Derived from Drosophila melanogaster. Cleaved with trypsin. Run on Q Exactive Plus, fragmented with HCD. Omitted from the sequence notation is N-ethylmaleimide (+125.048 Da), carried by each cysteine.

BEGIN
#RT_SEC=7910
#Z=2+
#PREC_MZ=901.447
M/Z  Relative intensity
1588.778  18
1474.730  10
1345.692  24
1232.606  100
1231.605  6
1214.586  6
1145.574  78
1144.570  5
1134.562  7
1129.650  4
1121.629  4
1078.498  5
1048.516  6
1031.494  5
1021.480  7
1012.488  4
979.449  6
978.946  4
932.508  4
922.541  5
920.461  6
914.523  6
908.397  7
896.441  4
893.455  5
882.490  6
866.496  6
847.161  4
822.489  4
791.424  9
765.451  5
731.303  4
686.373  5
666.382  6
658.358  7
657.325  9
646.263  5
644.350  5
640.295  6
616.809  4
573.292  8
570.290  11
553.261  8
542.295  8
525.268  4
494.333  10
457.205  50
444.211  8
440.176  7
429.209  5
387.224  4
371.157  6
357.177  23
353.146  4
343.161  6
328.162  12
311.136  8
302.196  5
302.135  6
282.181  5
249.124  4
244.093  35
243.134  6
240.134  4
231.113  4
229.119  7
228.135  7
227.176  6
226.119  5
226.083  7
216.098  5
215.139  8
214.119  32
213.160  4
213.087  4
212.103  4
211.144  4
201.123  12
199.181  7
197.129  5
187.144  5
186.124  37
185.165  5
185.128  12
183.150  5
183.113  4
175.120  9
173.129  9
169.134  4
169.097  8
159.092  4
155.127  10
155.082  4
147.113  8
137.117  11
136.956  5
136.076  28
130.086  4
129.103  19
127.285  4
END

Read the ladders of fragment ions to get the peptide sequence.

The precursor, m/z 901.447 with charge state 2+, has neutral mass 1800.879 Da.

y ions: C-terminus first, starting mass water plus a proton (19.018):
y1 155.127: +136.109 = K(+8.01)
y2 302.196: +147.069 = F
y 644.350: +342.154 = a gap, left open
y 791.424: +147.074 = F
y 920.461: +129.037 = E
y 1048.516: +128.055 = Q
y 1145.574: +97.058 = P
y 1232.606: +87.032 = S
y 1345.692: +113.086 = L/I
y 1474.730: +129.038 = E
y 1588.778: +114.048 = N
Remaining mass between the last y ion and MH+: 213.11 = a gap (could be G + R, or N + V, in either order)

Reading the b ions from the N-terminus, with a proton (1.007) as the start:
b2 214.119: +213.112 = a gap (could be G + R, or N + V, in either order)
b3 328.162: +114.043 = N
b4 457.205: +129.043 = E
b5 570.290: +113.085 = L/I
b6 657.325: +87.035 = S

These singly charged ions give only part of the sequence: <gap 213.112>NELSPQEF<gap 342.154>FK[Label:13C(6)15N(2)]. Leu and Ile weigh the same, so both are written L.

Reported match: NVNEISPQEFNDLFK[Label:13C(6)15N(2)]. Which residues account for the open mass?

213.112 = NV (calculated 213.111)
342.154 = NDL (calculated 342.154)
Calculated mass 1800.877 Da; observed 1800.879 Da.

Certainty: confident, 99%
Interpreted peaks:
155.127 → y_1 +K[Label:13C(6)15N(2)]
302.196 → y_2 +F
644.350 → y_5 +NDL
791.424 → y_6 +F
920.461 → y_7 +E
1048.516 → y_8 +Q
1145.574 → y_9 +P
573.292 → y_9++
1232.606 → y_10 +S
616.809 → y_10++
1345.692 → y_11 +I
1474.730 → y_12 +E
1588.778 → y_13 +N
214.119 → b_2 +NV
328.162 → b_3 +N
457.205 → b_4 +E
570.290 → b_5 +I
657.325 → b_6 +S
137.117 → y_1-H2O
1031.494 → y_8-NH3
1214.586 → y_10-H2O
311.136 → b_3-NH3
440.176 → b_4-NH3
553.261 → b_5-NH3
640.295 → b_6-NH3
186.124 → a_2
429.209 → a_4
542.295 → a_5
173.129 → int. IS-CO
183.113 → int. IS-H2O
201.123 → int. IS
215.139 → int. EI-CO
216.098 → int. NE-CO
226.083 → int. NE-H2O
226.119 → int. PQ
229.119 → int. DL
243.134 → int. EI
244.093 → int. NE
343.161 → int. VNE
357.177 → int. NEI
444.211 → int. NEIS
731.303 → int. PQEFND